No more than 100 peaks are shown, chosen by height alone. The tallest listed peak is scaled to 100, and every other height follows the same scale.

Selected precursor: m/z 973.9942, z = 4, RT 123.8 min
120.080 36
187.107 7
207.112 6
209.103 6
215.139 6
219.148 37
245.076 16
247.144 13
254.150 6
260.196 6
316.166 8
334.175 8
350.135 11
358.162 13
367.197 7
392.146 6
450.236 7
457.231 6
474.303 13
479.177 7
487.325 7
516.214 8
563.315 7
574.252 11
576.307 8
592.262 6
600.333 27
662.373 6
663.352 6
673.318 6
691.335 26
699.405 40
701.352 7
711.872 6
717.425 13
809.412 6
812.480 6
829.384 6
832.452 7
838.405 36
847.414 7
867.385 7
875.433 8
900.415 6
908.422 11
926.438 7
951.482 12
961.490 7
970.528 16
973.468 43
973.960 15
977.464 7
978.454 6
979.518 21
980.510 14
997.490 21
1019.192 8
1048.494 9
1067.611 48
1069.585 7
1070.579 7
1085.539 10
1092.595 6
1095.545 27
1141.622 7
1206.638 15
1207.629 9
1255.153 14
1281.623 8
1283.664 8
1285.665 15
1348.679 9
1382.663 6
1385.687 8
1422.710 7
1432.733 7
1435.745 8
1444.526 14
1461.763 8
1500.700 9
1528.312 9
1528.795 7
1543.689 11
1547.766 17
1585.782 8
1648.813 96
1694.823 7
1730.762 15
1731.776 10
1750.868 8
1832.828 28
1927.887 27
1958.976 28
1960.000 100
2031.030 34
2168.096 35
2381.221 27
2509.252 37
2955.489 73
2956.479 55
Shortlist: {"FVSFDELVSTSDAITIHAPLTPETDNLFDKDVLSR": "90%"}
Mods: none | Cleavages seen: 16 of 34 | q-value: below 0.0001
Peak labels:
m/z 120.080: immonium F
m/z 187.107: int(VS)
m/z 209.103: int(HA)
m/z 215.139: int(IT)
m/z 219.148: a2
m/z 245.076: int(DE)
m/z 247.144: b2
m/z 316.166: b3-H2O
m/z 334.175: b3
m/z 350.135: int(SFD)
m/z 358.162: int(DEL)
m/z 392.146: int(FDE)
m/z 457.231: int(DELV)
m/z 474.303: y4
m/z 479.177: int(SFDE)
m/z 699.405: y6-H2O
m/z 711.872: y12^2
m/z 717.425: y6
m/z 832.452: y7
m/z 838.405: b7
m/z 875.433: y15^2
m/z 979.518: y8
m/z 980.510: y17^2
m/z 1019.192: y28^3
m/z 1092.595: y9
m/z 1206.638: y10
m/z 1283.664: y23^2
m/z 1422.710: y12
m/z 1648.813: y14
m/z 1750.868: b32-H2O^2
m/z 1960.000: y17
m/z 2031.030: b19
m/z 2168.096: y19

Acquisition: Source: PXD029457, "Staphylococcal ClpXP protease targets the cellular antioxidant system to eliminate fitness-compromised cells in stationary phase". The sample originates from Staphylococcus aureus. The peptides come from proteins digested with trypsin. MS instrument: Orbitrap Fusion Lumos.